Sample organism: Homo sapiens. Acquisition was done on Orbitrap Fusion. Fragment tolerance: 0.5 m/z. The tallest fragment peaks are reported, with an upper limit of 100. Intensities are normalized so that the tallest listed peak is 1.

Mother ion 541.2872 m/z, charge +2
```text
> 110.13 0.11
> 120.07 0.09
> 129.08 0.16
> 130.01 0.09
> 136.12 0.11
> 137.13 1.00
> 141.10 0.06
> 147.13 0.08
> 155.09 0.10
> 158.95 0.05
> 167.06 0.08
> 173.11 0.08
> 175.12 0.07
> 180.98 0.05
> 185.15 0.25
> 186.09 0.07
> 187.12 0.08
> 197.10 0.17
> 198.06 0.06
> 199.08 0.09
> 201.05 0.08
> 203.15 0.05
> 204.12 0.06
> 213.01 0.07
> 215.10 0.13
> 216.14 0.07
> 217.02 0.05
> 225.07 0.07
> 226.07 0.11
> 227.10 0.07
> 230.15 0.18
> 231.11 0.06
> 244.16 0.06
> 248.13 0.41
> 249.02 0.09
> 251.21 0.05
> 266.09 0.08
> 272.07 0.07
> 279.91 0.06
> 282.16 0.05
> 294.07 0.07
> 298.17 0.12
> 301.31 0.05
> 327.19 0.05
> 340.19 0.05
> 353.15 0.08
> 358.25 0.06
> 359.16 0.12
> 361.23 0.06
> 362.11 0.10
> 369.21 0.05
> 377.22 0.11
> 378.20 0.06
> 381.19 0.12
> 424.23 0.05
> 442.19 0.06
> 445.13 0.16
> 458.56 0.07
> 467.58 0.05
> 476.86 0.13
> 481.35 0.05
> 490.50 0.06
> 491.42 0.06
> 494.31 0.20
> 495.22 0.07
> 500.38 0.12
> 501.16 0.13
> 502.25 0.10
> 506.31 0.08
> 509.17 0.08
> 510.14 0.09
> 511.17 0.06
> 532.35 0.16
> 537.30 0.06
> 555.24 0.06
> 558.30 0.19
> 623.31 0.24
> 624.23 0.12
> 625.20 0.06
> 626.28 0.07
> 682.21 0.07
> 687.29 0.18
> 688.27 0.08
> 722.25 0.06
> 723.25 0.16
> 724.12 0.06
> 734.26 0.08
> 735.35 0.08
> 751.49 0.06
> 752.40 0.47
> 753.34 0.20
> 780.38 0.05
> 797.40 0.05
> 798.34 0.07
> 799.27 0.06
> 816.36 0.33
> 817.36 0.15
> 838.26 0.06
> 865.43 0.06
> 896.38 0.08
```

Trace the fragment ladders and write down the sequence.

The precursor m/z of 541.2872 at charge 2+ translates to a neutral mass of 1080.560 Da.

Reading the y ions from the C-terminus, with water plus a proton (19.018) as the start:
y(n) 185.15: +166.13 = an unresolved gap
y(n) 298.17: +113.02 = L/I
y(n) 445.13: +146.96 = maybe F, or M(+15.99)
y(n) 558.30: +113.17 = L/I
y(n) 687.29: +128.99 = E
y(n) 816.36: +129.07 = E
From the last y ion to the intact peptide (MH+): 265.21 = a gap that could be H + K/Q

What the steps support is [265.21 Da]EEL[146.96 Da]L[166.13 Da]; they leave the rest open. Any L could be I.

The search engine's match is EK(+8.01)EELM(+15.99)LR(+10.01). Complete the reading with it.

EK(+8.01) weighs 265.152, for the gap of 265.21.
M(+15.99) weighs 147.035, for the gap of 146.96.
R(+10.01) weighs 166.109, for the gap of 166.13.
Its calculated mass is 1080.560 Da, and the precursor gives 1080.560.

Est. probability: 0.99
Interpreted peaks: 167.06: y1-H2O | 185.15: y1 | 248.13: b2-H2O | 266.09: b2 | 298.17: y2 | 377.22: b3-H2O | 445.13: y3 | 476.86: y7++ | 532.35: parent-H2O++ | 558.30: y4 | 687.29: y5 | 688.27: y5 isotope | 798.34: y6-H2O | 816.36: y6 | 817.36: y6 isotope